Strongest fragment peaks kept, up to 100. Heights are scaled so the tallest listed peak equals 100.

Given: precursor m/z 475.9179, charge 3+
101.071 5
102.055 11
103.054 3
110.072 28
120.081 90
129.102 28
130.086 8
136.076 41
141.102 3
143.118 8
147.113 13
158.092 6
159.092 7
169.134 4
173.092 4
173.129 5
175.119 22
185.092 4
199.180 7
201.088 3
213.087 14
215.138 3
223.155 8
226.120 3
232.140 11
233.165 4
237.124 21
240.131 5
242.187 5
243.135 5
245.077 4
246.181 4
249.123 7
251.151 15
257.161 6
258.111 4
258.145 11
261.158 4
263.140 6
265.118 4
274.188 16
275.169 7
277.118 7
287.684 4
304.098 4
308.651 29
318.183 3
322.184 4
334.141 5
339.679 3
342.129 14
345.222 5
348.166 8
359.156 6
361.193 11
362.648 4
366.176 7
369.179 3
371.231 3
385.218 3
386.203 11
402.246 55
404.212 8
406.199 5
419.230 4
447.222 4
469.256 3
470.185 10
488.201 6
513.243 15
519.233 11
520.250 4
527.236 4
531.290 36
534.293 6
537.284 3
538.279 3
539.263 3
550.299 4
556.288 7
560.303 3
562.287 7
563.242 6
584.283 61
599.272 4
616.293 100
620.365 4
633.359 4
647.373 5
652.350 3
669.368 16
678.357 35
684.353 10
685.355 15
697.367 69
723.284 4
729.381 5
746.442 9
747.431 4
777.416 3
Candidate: HLDFALIPDEQK (99%)
Modified residues: none
Calculated mass: 1424.7300 Da
Intensity explained: 55%
Neutral mass: 1424.732 Da
Fragment annotation:
101.071 → immonium Q
102.055 → immonium E
110.072 → immonium H
120.081 → immonium F
129.102 → y1-H2O+
130.086 → y1-NH3+
147.113 → y1+
185.092 → internal PD-CO
213.087 → internal PD
223.155 → a2+
245.077 → internal DE
251.151 → b2+
257.161 → y2-H2O+
258.145 → y2-NH3+
275.169 → y2+
308.651 → y5++
334.141 → internal DFA
342.129 → internal PDE
348.166 → b3-H2O+
366.176 → b3+
386.203 → y3-H2O+
404.212 → y3+
447.222 → internal LDFA
470.185 → internal PDEQ
513.243 → b4+
519.233 → y4+
556.288 → a5+
584.283 → b5+
599.272 → y5-NH3+
616.293 → y5+
669.368 → a6+
697.367 → b6+
729.381 → y6+
Looks chimeric with: IKELYVFEGLGR [z=3] - y1+ 175.119, y2+ 232.140, b2+ 242.187, y3+ 345.222, b3+ 371.231, y4+ 402.246, y5+ 531.290, b5+ 647.373, y6+ 678.357, b6+ 746.442

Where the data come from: Organism(s): Maribacter sp. MAR_2009_72. Conditions of this sample: strain: MAR_2009_72 (DSM 29384); material: cells; medium: HaHa_100V with 0.3 g/L casamino acids; treatment: galactose; dose: 2 g/L; time: harvest at OD600 0.25. Peptides were generated by digestion with trypsin. The measurements used Q Exactive HF as the mass spectrometer and HCD for fragmentation.